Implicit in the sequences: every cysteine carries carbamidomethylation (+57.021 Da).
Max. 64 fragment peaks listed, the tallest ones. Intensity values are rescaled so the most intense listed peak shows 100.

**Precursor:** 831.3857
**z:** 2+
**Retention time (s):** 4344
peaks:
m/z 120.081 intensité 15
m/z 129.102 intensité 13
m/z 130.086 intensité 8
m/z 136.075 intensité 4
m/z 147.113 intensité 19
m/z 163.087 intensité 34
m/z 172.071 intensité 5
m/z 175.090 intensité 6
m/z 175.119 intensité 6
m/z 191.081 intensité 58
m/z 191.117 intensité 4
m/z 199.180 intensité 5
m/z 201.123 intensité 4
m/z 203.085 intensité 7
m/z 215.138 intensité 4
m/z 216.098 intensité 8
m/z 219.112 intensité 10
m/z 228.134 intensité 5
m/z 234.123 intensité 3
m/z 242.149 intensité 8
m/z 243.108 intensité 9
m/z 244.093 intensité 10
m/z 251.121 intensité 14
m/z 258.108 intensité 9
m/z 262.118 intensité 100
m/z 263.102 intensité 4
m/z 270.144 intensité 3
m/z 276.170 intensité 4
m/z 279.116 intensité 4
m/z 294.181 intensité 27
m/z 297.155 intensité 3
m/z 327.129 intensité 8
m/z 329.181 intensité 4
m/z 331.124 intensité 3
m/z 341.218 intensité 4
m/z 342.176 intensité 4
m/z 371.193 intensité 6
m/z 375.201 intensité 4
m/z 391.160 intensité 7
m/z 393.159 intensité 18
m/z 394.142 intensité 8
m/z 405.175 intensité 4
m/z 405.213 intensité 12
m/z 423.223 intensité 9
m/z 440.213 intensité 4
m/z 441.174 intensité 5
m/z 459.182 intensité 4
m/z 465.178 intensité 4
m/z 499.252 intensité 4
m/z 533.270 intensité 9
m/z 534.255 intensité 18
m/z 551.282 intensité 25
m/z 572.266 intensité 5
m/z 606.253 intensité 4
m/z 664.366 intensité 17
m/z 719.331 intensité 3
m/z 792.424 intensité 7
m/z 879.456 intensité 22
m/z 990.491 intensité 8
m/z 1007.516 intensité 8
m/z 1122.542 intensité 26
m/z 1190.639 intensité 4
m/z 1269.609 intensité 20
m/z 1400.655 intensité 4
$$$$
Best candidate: [Carbamyl]-FAMFDQSQIQEFK 99%
Modified residues: carbamylation on the N-terminus
Elemental formula: C75H108N18O23S
Theoretical neutral mass: 1660.7555 Da
Order not shown by the fragments: none
Assigned peaks: 262.118 (b2), 191.081 (b1), 163.087 (a1), 294.181 (y2), 1122.542 (y9), 551.282 (y4), 879.456 (y7), 1269.609 (y10), 147.113 (y1), 534.255 (y4-NH3), 393.159 (b3), 664.366 (y5), 120.081 (Imm-F), 251.121 (internal-MF-CO), 129.102 (y1-H2O), 405.213 (y3-H2O), 244.093 (internal-DQ), 533.270 (y4-H2O), 423.223 (y3), 258.108 (internal-QE), 990.491 (y8-NH3), 1007.516 (y8), 394.142 (internal-MFD), 242.149 (internal-QI), 216.098 (internal-QS), 130.086 (y1-NH3), 792.424 (y6), 391.160 (internal-FDQ), 203.085 (internal-AM), 371.193 (internal-IQE), 175.090 (internal-AM-CO), 279.116 (internal-MF), 459.182 (internal-DQSQ), 276.170 (y2-H2O), 329.181 (internal-SQI), 263.102 (internal-FD), 465.178 (internal-AMFD), 405.175 (internal-QEF), 1400.655 (y11), 499.252 (internal-QIQE), 234.123 (a2), 331.124 (internal-DQS)

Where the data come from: Species sampled: Homo sapiens. The sample: clinical group: histologically normal; time: adult; material: CD4+ T cells; extract: basic reversed-phase peptide fractionation; method: basic reversed-phase fractionation, LTQ Orbitrap Elite; fraction: 20. Fragmented by HCD.